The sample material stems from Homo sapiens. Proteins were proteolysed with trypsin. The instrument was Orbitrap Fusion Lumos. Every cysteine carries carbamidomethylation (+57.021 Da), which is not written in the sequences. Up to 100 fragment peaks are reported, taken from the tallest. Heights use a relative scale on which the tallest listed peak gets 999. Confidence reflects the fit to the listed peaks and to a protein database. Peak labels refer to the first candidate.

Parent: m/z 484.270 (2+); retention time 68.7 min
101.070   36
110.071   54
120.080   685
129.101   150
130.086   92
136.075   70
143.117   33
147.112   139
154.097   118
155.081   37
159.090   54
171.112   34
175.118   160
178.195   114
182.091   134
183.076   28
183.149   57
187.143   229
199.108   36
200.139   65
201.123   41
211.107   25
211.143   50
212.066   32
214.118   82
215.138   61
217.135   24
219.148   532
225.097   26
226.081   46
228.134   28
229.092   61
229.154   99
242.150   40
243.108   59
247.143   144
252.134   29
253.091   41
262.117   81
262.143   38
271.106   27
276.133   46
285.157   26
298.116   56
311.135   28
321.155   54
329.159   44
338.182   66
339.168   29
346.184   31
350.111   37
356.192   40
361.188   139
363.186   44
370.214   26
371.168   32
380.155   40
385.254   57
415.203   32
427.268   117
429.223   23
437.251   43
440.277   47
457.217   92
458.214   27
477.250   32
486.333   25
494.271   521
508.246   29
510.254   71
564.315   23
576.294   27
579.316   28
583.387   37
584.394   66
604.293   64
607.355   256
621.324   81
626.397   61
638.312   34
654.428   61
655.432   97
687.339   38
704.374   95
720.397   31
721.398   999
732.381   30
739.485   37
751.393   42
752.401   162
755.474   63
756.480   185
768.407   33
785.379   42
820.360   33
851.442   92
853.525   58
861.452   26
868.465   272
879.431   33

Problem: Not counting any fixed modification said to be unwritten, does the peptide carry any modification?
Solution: No, there is none to report.

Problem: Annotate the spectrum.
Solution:
* 120.080 = imm(F)
* 136.075 = imm(Y)
* 143.117 = int(LG-CO)
* 171.112 = int(LG)
* 175.118 = y1
* 200.139 = int(NL-CO)
* 219.148 = a2
* 228.134 = int(NL)
* 247.143 = b2
* 262.117 = int(FN)
* 285.157 = int(NLG)
* 321.155 = y2-NH3
* 338.182 = y2
* 361.188 = b3
* 437.251 = y3
* 477.250 = y4-NH3
* 494.271 = y4
* 607.355 = y5
* 704.374 = y6-NH3
* 721.398 = y6
* 851.442 = y7-NH3
* 868.465 = y7

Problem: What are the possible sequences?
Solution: VFNLGVYR, probability 99%

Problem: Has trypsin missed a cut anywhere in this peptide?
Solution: The peptide contains none.

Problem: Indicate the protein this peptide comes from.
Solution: 6-phosphofructo-2-kinase/fructose-2,6-bisphosphatase 2 (PFKFB2, O60825), residues 71 to 78.